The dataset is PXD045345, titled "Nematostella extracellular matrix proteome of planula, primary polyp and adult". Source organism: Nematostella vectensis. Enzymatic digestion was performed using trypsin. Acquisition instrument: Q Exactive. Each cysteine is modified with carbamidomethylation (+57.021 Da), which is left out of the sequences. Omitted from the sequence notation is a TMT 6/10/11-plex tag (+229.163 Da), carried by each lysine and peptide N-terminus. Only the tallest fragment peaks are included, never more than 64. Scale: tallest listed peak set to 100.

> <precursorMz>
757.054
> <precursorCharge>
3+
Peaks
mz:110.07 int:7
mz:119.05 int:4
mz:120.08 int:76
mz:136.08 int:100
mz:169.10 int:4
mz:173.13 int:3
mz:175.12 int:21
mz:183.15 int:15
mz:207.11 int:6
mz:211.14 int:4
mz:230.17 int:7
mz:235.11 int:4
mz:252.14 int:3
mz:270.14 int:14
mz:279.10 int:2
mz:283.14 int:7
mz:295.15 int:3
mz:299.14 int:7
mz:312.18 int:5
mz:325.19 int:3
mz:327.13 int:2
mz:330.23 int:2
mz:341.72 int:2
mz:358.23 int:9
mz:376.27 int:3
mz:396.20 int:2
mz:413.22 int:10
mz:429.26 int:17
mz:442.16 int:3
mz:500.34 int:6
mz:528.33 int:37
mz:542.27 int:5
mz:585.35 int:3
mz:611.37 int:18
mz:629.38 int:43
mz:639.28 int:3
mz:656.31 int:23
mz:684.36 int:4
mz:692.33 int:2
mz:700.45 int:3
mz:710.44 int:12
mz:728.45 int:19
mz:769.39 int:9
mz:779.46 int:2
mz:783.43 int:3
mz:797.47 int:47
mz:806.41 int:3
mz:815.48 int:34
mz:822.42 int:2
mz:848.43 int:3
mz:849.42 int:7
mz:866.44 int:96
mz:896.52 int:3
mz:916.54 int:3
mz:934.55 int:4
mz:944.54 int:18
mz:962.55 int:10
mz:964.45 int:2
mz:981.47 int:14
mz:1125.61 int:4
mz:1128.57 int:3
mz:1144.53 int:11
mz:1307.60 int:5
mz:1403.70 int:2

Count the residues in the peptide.
Peptide length = 17 residues.

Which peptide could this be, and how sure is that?
QAVTVSFYYDPINETHR
Match probability: 99%
Alternatives: none in contention

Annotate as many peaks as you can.
110.07 (imm. H), 120.08 (imm. F), 136.08 (imm. Y), 175.12 (y1), 183.15 (internal-PI-28), 207.11 (internal-SF-28), 211.14 (internal-PI), 230.17 (intact tag), 235.11 (internal-SF), 279.10 (internal-YD), 295.15 (y2-17), 299.14 (internal-YY-28), 312.18 (y2), 325.19 (internal-PIN), 327.13 (internal-YY), 330.23 (a1), 358.23 (b1), 396.20 (y3-17), 413.22 (y3), 429.26 (b2), 442.16 (internal-YYD), 500.34 (a3), 528.33 (b3), 542.27 (y4), 611.37 (b4-18), 629.38 (b4), 639.28 (y5-17), 656.31 (y5), 692.33 (internal-PINETH), 700.45 (a5), 710.44 (b5-18), 728.45 (b5), 769.39 (y6), 797.47 (b6-18), 815.48 (b6), 848.43 (y7-18), 849.42 (y7-17), 866.44 (y7), 934.55 (a7), 944.54 (b7-18), 962.55 (b7), 964.45 (y8-17), 981.47 (y8), 1125.61 (b8), 1144.53 (y9), 1307.60 (y10), 1403.70 (b10)

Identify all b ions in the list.
b1, b2, b3, b4, b5, b6, b7, b8 and b10.